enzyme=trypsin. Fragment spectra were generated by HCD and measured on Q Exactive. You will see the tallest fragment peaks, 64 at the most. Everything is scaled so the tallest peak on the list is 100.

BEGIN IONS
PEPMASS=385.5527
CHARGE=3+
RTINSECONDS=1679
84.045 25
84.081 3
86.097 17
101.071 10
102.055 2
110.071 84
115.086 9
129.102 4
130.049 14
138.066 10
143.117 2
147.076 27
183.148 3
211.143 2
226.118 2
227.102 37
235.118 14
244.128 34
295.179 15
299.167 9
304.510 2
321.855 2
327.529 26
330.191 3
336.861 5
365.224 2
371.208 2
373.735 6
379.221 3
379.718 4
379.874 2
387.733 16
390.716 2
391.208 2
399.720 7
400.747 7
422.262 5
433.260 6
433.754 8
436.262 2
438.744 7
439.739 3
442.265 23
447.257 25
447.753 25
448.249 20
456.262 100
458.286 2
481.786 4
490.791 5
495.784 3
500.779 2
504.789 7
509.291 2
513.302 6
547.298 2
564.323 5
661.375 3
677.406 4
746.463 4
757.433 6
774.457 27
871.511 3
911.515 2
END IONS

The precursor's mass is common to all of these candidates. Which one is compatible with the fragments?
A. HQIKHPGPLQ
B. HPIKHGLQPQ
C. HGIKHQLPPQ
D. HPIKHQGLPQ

Chosen: D (HPIKHQGLPQ). b and y ions matched: 6 for A, 7 for B, 7 for C and 9 for D.

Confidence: 99%
Ions assigned: {"immonium Q-NH3": 84.05, "immonium K-NH3": 84.08, "immonium L/I": 86.10, "immonium Q": 101.07, "immonium H": 110.07, "y1-NH3": 130.05, "y1": 147.08, "PI-CO internal": 183.15, "PI internal": 211.14, "y2-H2O": 226.12, "y2-NH3": 227.10, "b2": 235.12, "y2": 244.13, "QGL internal": 299.17, "b3-H2O": 330.19, "b6++": 371.21, "parent-NH3+++": 379.87, "b7-H2O++": 390.72, "b7-NH3++": 391.21, "b7++": 399.72, "b8-H2O++": 447.26, "b8-NH3++": 447.75, "b8++": 456.26, "b4-H2O": 458.29, "b9-H2O++": 495.78, "y9-NH3++": 500.78, "b9++": 504.79, "y9++": 509.29, "PIKHQG internal": 661.38, "b8": 911.52}